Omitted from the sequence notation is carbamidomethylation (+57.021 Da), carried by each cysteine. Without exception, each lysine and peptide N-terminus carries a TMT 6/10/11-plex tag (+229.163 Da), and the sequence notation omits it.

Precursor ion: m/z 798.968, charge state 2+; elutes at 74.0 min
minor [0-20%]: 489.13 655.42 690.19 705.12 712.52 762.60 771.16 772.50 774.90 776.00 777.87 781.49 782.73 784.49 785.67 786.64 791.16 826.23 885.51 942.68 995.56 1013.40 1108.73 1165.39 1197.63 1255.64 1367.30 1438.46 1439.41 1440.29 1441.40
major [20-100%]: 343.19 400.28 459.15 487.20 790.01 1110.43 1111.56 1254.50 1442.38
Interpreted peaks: b1+ (343.19) | b2+ (400.28) | a3+ (459.15) | b3+ (487.20) | y5+ (489.13) | b5+ (655.42) | b6+ (712.52) | b7-H2O+ or y8-NH3+ (781.49) | precursor-H2O++ (790.01) | y9+ (885.51) | y10+ (942.68) | b9+ (995.56) | y11+ (1013.40) | b10+ (1108.73) | y12+ (1110.43) | y12+ isotope (1111.56) | b11+ (1165.39) | y13+ (1197.63) | y14+ (1254.50) | y14+ isotope (1255.64)
Assignment: LGSPAGSPVLGISGR
ID confidence: 99%
Competing matches: none
Modifications: only the fixed ones; Molecular formula: C67[13C]4H122N19[15N]O21; Theoretical neutral mass: 1595.9198 Da; Matched intensity: 68%; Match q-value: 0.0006; From protein: Diacylglycerol kinase theta (Dgkq, Q6P5E8); Protein positions: 20-34; Measured neutral mass: 1595.921 Da

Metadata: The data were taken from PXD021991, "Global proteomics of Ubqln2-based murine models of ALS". Organisms in this study: Homo sapiens and Mus musculus. Conditions of this sample: material: hippocampus; tmt channels: Ubqln2 knockout and wild type littermates mixed; method: TMT10-plex SPS-MS3, Orbitrap Fusion; fraction: 1. Digestion was done with trypsin. Which fragmentation method? CID. MS2 resolution: low (0.5 m/z tolerance).